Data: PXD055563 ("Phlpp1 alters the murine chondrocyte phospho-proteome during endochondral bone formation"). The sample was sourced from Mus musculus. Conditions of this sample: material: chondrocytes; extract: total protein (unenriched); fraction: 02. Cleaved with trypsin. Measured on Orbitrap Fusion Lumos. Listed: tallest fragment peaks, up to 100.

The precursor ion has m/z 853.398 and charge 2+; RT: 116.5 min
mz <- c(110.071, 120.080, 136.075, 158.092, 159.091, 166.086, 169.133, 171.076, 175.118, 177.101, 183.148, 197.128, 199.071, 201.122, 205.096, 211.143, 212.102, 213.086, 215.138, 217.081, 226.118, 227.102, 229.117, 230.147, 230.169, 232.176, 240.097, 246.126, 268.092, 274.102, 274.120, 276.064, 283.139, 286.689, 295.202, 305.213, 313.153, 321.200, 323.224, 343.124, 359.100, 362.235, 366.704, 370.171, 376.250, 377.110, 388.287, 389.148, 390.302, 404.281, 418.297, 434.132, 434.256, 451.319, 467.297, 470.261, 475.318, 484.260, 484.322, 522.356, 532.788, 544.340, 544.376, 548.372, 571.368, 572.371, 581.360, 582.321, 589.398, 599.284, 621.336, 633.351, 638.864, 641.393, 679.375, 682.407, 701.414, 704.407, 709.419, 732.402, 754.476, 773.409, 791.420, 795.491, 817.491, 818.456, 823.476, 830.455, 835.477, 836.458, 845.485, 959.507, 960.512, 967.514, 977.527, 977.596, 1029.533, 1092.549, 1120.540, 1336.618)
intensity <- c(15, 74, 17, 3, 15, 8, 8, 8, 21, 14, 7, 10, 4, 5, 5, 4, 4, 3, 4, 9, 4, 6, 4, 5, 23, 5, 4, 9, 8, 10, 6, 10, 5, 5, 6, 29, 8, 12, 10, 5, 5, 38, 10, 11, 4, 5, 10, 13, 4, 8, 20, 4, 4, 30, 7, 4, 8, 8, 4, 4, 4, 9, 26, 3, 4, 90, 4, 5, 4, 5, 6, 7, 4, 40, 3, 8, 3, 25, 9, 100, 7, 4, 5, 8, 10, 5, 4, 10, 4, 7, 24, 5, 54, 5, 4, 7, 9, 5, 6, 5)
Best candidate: (+304.21)-GPLC(+57.02)IDC(+57.02)TDGFF
Estimated confidence: very strong, 99%
Modified residues: a TMTpro tag on the N-terminus, carbamidomethylation on C4 and carbamidomethylation on C7
Theoretical neutral mass: 1704.7812 Da
Bonds covered: 9 of 11
Protein: Protein disulfide isomerase Creld2 (Creld2, Q9CYA0)
Neutral mass: 1704.781 Da
Order not fixed by the main ion series: P2-L3, T8-D9
Fragment matches: 166.09 -> y1+ +F, 313.15 -> y2+ +F, 370.17 -> y3+ +G, 362.24 -> b1+ +(+304.21)-G, 572.37 -> b3+ +PL, 732.40 -> b4+ +C(+57.02), 845.49 -> b5+ +I, 960.51 -> b6+ +D, 1120.54 -> b7+ +C(+57.02), 1336.62 -> b9+ +TD, 544.38 -> a3+, 704.41 -> a4+, 817.49 -> a5+, 1092.55 -> a7+, 274.10 -> TDG internal, 359.10 -> DC(+57.02)T-H2O internal, 377.11 -> DC(+57.02)T internal, 389.15 -> C(+57.02)ID internal, 434.13 -> C(+57.02)TDG internal, 484.26 -> PLC(+57.02)I internal, 599.28 -> PLC(+57.02)ID internal, 120.08 -> imm(F), 305.21 -> intact tag